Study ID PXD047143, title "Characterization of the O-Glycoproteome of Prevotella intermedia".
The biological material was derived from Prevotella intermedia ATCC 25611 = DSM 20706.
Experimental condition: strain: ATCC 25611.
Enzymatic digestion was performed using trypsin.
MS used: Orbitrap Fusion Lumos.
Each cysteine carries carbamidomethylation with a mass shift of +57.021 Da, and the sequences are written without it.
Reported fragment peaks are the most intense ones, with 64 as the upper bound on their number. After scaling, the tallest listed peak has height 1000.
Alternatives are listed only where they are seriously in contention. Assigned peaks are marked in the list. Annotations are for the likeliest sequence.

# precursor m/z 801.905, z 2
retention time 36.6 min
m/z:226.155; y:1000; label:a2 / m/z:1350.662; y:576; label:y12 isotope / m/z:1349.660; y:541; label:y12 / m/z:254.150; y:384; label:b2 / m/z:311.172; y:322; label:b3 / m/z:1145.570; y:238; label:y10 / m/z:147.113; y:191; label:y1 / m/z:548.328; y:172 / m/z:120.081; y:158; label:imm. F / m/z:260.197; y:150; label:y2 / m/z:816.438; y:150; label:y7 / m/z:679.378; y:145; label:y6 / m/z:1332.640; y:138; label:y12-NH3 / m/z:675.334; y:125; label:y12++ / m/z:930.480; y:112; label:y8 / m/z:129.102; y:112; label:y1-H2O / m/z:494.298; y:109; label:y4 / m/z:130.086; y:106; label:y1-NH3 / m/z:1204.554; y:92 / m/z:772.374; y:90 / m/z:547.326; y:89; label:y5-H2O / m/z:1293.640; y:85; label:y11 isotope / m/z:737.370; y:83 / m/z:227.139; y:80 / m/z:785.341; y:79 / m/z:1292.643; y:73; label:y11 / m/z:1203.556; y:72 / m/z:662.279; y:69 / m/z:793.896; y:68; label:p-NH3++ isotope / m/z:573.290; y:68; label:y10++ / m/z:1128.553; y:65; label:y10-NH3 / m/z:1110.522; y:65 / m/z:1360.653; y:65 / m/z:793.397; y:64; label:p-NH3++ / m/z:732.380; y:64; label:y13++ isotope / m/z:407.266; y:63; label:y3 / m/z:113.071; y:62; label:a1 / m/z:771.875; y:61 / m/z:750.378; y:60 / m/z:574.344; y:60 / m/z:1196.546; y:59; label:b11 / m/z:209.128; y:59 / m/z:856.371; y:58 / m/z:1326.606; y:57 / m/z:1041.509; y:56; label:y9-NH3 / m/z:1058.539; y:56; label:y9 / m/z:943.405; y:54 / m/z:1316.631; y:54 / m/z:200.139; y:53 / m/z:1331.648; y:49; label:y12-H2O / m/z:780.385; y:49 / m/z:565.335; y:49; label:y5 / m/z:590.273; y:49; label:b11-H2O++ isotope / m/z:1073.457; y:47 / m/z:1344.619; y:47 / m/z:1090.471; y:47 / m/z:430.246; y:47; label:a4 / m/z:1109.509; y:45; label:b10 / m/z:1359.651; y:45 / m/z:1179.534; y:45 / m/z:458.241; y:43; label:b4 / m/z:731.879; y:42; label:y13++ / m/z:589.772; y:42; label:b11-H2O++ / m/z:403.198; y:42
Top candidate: (+26)-NIGFSQNHNASFLK
Match confidence: 0.80
Also possible: something else 0.20